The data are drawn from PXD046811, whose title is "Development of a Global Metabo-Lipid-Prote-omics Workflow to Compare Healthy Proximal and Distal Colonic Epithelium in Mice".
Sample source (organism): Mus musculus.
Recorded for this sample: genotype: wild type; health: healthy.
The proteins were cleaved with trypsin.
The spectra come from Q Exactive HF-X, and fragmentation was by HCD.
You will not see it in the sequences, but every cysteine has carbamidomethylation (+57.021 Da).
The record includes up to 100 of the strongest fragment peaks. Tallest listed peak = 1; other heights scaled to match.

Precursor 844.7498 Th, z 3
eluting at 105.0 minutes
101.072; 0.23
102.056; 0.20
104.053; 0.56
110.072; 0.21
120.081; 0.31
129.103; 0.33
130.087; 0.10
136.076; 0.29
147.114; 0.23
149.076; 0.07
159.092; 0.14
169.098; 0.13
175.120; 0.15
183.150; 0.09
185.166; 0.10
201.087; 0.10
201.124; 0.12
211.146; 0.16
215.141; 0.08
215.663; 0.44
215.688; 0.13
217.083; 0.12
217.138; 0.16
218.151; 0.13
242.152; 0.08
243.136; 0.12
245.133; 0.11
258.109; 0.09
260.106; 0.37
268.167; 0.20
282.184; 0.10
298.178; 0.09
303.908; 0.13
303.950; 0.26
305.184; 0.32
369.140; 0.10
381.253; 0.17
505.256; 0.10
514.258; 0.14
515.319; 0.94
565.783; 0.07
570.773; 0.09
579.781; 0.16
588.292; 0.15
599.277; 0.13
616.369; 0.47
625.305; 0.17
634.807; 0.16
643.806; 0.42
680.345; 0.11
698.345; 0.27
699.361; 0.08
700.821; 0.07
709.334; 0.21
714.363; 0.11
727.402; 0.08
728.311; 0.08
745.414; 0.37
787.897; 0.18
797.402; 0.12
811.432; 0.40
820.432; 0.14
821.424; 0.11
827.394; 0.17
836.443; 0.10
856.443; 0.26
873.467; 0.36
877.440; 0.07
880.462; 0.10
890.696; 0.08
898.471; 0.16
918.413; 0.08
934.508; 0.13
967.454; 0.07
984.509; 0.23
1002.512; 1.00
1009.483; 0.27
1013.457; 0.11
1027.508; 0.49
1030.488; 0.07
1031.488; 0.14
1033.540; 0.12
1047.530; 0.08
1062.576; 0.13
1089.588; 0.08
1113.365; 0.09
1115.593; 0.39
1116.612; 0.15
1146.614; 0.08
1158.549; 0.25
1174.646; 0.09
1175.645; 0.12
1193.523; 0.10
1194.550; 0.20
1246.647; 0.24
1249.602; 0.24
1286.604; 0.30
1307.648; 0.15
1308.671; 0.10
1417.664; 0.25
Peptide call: SSISHSVLSEMQMIEQETPLSAK (0.99)
Modifications: none; Calculated mass: 2531.2247 Da; Precursor mass error: +1.1 ppm; Matched intensity: 64%; Bond coverage: 16 of 22; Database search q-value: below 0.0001; Protein: ADP-ribosylation factor GTPase-activating protein 2 (Arfgap2, Q99K28); Order not fixed by the main ion series: S1-S6, P19-L20
Annotation: 1002.512 is y9, 515.319 is y5, 104.053 is immonium M, 1027.508 is b10, 616.369 is y6, 643.806 is b12²⁺, 811.432 is b8, 1115.593 is y10, 745.414 is y7, 260.106 is int. MQ, 873.467 is y8, 129.103 is y1-H2O, 305.184 is y3, 1286.604 is b12, 1009.483 is b18²⁺, 698.345 is b7, 856.443 is y8-NH3, 1158.549 is b11, 1417.664 is b13, 1246.647 is y11, 984.509 is y9-H2O, 101.072 is immonium Q, 147.114 is y1, 709.334 is b13²⁺, 110.072 is immonium H, 102.056 is immonium E, 898.471 is b9, 217.138 is int. MI-CO, 211.146 is int. PL, 634.807 is b12-H2O²⁺, 579.781 is b11²⁺, 514.258 is b10²⁺, 599.277 is b6, 218.151 is y2, 201.124 is y2-NH3, 217.083 is int. SE, 243.136 is int. IE, 680.345 is b7-H2O, 245.133 is int. MI, 505.256 is b10-H2O²⁺, 880.462 is b9-H2O, 130.087 is y1-NH3, 183.150 is int. PL-CO, 258.109 is int. EQ, 298.178 is int. PLS, 570.773 is b11-H2O²⁺, 215.141 is int. IE-CO, 727.402 is y7-H2O, 700.821 is b13-NH3²⁺